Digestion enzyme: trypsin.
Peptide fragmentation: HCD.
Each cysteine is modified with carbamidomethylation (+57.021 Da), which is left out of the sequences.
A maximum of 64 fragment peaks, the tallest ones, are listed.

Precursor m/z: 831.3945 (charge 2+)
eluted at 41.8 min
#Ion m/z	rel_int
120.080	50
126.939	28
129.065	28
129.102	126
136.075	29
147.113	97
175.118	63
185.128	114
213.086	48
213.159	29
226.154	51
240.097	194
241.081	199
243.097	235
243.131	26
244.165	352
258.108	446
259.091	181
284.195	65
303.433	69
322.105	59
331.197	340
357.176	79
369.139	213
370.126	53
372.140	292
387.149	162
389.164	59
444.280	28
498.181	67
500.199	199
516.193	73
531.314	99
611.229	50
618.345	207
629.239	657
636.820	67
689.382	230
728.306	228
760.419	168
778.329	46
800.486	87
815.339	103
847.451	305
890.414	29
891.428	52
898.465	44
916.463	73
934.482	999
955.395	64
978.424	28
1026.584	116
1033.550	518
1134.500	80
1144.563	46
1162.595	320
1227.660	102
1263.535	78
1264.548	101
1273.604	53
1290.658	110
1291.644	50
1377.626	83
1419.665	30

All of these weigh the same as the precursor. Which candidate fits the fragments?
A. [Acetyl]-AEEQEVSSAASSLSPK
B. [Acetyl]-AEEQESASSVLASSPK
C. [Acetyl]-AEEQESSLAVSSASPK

Option: A; peptide: [Acetyl]-AEEQEVSSAASSLSPK. Matched fragment ions of the b and y series: 19 for A, 10 for B and 10 for C.

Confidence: 0.99
Fragment matches: [(147.11, "y1 +K"), (244.17, "y2 +P"), (331.20, "y3 +S"), (444.28, "y4 +L"), (531.31, "y5 +S"), (618.35, "y6 +S"), (689.38, "y7 +A"), (760.42, "y8 +A"), (847.45, "y9 +S"), (934.48, "y10 +S"), (1033.55, "y11 +V"), (1162.60, "y12 +E"), (1290.66, "y13 +Q"), (243.10, "b2 +[Acetyl]-AE"), (372.14, "b3 +E"), (500.20, "b4 +Q"), (629.24, "b5 +E"), (728.31, "b6 +V"), (815.34, "b7 +S"), (129.10, "y1-H2O"), (226.15, "y2-H2O"), (916.46, "y10-H2O"), (636.82, "y13-H2O²⁺"), (611.23, "b5-H2O"), (955.40, "b9-H2O"), (240.10, "int(EQ-H2O)"), (241.08, "int(EE-H2O)"), (258.11, "int(EQ)"), (259.09, "int(EE)"), (357.18, "int(QEV)"), (369.14, "int(EEQ-H2O)"), (387.15, "int(EEQ)"), (516.19, "int(EEQE)")]